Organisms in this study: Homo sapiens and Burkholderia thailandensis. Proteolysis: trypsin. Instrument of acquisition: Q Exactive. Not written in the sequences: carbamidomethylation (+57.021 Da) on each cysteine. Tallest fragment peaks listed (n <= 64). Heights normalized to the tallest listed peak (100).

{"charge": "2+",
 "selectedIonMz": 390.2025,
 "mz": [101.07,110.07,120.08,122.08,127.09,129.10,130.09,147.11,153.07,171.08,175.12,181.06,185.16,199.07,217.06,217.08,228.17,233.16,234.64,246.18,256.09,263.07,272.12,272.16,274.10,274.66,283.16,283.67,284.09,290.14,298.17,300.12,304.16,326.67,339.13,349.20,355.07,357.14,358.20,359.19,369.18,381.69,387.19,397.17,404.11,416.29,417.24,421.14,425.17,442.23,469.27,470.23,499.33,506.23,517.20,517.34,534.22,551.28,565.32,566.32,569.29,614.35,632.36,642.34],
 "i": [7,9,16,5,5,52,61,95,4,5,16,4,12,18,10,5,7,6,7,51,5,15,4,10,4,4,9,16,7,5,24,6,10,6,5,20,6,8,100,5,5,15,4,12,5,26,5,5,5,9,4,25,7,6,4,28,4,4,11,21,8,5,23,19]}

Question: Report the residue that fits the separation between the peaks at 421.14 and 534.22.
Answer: The distance between the peaks is 113.08, which fits the residue mass of leucine or isoleucine (L/I), 113.08.

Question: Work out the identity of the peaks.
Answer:
| m/z | ion |
|---|---|
| 129.10 | y(1)-H2O |
| 130.09 | y(1)-NH3 |
| 147.11 | y(1) |
| 199.07 | b(2)-CH4SO |
| 228.17 | y(2)-H2O |
| 246.18 | y(2) |
| 256.09 | internal DTG-H2O |
| 263.07 | b(2) |
| 272.16 | internal TGI |
| 274.10 | internal DTG |
| 300.12 | b(3)-CH4SO |
| 357.14 | b(4)-CH4SO |
| 358.20 | prec-CH4SO++ |
| 381.69 | prec-NH3++ |
| 387.19 | internal DTGI |
| 416.29 | y(4) |
| 421.14 | b(4) |
| 470.23 | b(5)-CH4SO |
| 499.33 | y(5)-H2O |
| 506.23 | a(5) |
| 517.34 | y(5) |
| 534.22 | b(5) |
| 569.29 | b(6)-CH4SO |
| 614.35 | y(6)-H2O |
| 632.36 | y(6) |

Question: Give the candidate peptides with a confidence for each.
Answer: M(+15.99)DTGIVK
Match probability: 99%
Competing matches: none

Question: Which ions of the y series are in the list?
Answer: y1, y2, y4, y5 and y6.

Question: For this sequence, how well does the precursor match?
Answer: The calculated m/z is 390.2020, so the error is +1.2 ppm.

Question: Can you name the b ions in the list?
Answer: b2, b4 and b5.